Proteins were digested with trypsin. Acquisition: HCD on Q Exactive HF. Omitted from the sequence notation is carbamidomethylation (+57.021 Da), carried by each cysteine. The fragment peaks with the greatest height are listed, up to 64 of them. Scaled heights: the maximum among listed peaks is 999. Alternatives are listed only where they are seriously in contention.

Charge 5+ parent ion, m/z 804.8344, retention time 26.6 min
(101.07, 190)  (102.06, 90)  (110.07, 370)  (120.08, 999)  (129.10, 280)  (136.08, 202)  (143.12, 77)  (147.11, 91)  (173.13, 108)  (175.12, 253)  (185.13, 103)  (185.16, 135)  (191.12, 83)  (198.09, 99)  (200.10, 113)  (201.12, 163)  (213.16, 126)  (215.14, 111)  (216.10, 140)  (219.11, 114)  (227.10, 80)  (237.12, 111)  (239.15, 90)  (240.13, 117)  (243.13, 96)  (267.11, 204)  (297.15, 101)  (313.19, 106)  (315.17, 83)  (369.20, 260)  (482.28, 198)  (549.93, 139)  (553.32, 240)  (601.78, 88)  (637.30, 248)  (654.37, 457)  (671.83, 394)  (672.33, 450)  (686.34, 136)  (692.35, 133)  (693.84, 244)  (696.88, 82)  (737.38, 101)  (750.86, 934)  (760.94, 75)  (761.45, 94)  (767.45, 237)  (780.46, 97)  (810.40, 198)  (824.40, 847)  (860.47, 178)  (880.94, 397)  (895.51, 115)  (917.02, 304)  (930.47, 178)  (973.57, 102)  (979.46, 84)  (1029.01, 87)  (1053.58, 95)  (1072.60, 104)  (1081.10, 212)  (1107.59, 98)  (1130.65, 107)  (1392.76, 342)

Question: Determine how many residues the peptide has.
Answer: It contains 39 residues.

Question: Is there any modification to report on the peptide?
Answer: Modifications to report: none.

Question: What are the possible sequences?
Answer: HEAALGAGAAHSEALNFIVNTILAQKPELSAQLTAIGHR
Assignment confidence: 99%

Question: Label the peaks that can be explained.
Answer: 120.08 Imm-F, 750.86 b16^2+, 824.40 b17^2+, 654.37 y6, 880.94 b18^2+, 110.07 Imm-H, 1392.76 y13, 917.02 y17^2+, 369.20 y3, 175.12 y1, 637.30 b14^2+, 693.84 b15^2+, 553.32 y5, 767.45 y7, 1081.10 y20^2+, 267.11 b2, 482.28 y4, 101.07 Imm-Q, 930.47 b19^2+, 860.47 y16^2+, 201.12 internal-LS, 216.10 internal-NT, 549.93 b17^3+, 185.16 internal-IV-CO, 692.35 b21^3+, 213.16 internal-IV, 895.51 y8, 200.10 internal-AQ, 215.14 internal-TI, 173.13 internal-LS-CO, 1130.65 y21^2+, 313.19 internal-LAQ, 1072.60 y20-NH3^2+, 185.13 internal-AL, 973.57 y18^2+, 297.15 internal-VNT-H2O, 198.09 internal-NT-H2O, 243.13 internal-EL, 1053.58 y10, 102.06 Imm-E, 601.78 b13^2+, 1029.01 b21-H2O^2+, 315.17 internal-VNT, 696.88 y13^2+, 227.10 internal-PE, 760.94 y14^2+